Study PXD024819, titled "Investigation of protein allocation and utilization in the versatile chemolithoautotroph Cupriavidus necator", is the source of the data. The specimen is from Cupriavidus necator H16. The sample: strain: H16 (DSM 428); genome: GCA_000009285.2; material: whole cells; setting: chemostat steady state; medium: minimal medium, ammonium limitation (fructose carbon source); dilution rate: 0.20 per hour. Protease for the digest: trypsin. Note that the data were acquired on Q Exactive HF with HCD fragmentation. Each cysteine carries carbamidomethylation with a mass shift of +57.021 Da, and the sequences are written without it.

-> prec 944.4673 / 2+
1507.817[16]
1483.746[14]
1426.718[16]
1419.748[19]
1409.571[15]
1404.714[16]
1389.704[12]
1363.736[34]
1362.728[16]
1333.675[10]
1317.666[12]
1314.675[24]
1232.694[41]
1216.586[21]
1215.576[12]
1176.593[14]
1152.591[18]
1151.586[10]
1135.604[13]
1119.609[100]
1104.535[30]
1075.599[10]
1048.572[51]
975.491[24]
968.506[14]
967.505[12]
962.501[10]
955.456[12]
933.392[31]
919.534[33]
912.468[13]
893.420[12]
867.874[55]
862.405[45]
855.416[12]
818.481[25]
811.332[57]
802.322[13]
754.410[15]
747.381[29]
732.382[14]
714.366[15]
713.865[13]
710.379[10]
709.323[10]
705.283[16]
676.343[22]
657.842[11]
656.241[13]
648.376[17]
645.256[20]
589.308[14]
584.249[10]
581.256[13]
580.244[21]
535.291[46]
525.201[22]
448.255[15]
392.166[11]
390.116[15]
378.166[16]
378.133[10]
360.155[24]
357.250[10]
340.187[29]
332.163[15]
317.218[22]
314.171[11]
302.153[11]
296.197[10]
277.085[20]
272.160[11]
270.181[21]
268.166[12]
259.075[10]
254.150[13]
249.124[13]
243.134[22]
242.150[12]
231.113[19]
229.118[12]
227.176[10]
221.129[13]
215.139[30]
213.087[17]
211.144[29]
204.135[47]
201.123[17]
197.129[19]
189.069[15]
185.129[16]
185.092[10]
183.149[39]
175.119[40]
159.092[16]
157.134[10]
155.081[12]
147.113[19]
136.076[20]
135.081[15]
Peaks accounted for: 1119.609 is y11, 1048.572 is y10, 204.135 is y2, 535.291 is y5, 1232.694 is y12, 1363.736 is y13, 919.534 is y9, 747.381 is y14-NH3^2+, 818.481 is y8, 360.155 is b3-H2O, 525.201 is b4, 317.218 is y3, 231.113 is b2-H2O, 147.113 is y1, 648.376 is y6, 378.166 is b3, 332.163 is int(ISM), 448.255 is y4, 221.129 is a2, 249.124 is b2, 656.241 is b5, 912.468 is precursor-CH4SO^2+, 254.150 is int(TGL-H2O), 392.166 is int(M[Oxidation]ML), 302.153 is int(MIG), 314.171 is int(LAE), 272.160 is int(TGL), 378.133 is int(TEM[Oxidation])
Likeliest peptide: FTEM[Oxidation]MLAETGLISMIGK
Estimated confidence: 98%
Also possible: none found
Chemical formula: C82H138N18O26S3
Calculated mass: 1886.9192 Da
Mass error: +0.5 ppm
Intensity explained: 35%
Protein's organism: Cupriavidus necator
Measured neutral mass: 1886.920 Da